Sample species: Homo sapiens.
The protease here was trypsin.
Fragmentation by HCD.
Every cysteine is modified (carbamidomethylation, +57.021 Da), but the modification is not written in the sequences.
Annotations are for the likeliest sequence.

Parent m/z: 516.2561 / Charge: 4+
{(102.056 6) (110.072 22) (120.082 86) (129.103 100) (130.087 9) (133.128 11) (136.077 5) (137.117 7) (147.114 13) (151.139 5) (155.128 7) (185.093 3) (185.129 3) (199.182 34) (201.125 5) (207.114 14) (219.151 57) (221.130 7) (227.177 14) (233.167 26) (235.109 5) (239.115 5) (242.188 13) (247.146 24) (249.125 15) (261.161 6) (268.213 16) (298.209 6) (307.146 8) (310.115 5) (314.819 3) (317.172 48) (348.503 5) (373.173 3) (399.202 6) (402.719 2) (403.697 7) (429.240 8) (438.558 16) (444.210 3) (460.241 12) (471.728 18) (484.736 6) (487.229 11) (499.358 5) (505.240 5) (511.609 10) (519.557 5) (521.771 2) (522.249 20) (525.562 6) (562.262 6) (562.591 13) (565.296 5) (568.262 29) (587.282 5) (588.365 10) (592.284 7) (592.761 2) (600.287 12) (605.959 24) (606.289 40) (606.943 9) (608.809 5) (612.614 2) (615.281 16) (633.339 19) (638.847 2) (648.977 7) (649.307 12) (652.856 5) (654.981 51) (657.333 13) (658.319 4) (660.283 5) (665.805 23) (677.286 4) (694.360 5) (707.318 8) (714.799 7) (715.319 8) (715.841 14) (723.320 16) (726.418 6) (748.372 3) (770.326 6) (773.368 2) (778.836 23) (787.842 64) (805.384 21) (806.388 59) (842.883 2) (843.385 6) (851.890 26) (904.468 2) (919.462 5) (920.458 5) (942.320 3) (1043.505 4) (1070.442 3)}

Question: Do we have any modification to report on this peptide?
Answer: No, nothing to report.

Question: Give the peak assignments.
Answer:
147.11  y1 +K
633.34  y5
317.17  y5++
748.37  y6 +D
805.38  y7 +G
471.73  y8++ +H
314.82  y8+++
1043.51  y9 +T
522.25  y9++
348.50  y9+++
615.28  y11++ +GE
665.81  y12++ +T
444.21  y12+++
723.32  y13++ +D
787.84  y14++ +E
525.56  y14+++
851.89  y15++ +K
568.26  y15+++
605.96  y16+++ +L
654.98  y17+++ +F
247.15  b2 +VF
129.10  y1-H2O
130.09  y1-NH3
714.80  y13-NH3++
778.84  y14-H2O++
842.88  y15-H2O++
843.39  y15-NH3++
649.31  b12-NH3++
219.15  a2
233.17  internal FL-CO
239.12  internal TH
242.19  internal LK
261.16  internal FL
310.12  internal HGD
373.17  internal KED
487.23  internal DTRN
102.06  Imm-E
110.07  Imm-H
120.08  Imm-F
606.29  y16+++ M+1

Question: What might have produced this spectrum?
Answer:
* VFLKEDTGETHGDTRNDK - 0.99

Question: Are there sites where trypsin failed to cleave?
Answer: 2 left uncut: after K4 and R15.

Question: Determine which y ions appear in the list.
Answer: y1, y5, y6, y7, y8, y9, y11, y12, y13, y14, y15, y16 and y17.

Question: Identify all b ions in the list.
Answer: b2.

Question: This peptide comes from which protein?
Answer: Serum response factor-binding protein 1 (SRFBP1, Q8NEF9), residues 313 to 330.